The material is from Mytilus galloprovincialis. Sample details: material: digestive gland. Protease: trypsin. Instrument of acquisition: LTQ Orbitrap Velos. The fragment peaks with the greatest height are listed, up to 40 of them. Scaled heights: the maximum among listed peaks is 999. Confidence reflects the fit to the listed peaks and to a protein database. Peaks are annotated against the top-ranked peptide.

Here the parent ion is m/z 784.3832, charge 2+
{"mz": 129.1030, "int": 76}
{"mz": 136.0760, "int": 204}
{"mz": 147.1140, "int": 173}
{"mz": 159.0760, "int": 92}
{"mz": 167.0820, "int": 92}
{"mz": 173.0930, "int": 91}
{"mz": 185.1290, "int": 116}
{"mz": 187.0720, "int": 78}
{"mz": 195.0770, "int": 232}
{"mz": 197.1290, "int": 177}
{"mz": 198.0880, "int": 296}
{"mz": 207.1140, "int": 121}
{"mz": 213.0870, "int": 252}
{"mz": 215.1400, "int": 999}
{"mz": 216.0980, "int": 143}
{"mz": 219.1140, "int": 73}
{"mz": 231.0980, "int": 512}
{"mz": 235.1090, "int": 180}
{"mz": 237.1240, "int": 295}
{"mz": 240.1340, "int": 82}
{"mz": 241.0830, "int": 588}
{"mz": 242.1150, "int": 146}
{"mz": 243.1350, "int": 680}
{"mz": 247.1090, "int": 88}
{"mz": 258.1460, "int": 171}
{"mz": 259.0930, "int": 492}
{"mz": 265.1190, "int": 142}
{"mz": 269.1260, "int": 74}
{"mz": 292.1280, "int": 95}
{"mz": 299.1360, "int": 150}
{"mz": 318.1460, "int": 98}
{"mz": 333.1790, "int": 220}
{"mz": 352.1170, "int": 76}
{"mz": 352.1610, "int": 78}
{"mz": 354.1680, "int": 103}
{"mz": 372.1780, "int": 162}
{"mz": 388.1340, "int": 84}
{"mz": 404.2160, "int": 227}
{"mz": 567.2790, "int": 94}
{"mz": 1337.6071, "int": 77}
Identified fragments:
ion	m/z
y1-H2O	129.1030
imm. Y	136.0760
y1	147.1140
int AGS-H2O	198.0880
a2	215.1400
int AGS	216.0980
b2	243.1350
y2-H2O	258.1460
int YAG	292.1280
y3	333.1790
b3-H2O	354.1680
b3	372.1780
int EEE	388.1340
y4	404.2160
y5	567.2790
Assignment: IEEELAGSATYAGEK
Certainty: highly likely
Elemental formula: C67H106N16O27
Share of listed intensity explained: 46%
Bonds covered: 6 of 14
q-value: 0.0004
Order not fixed by the main ion series: I1-E2, E4-T10, G13-E14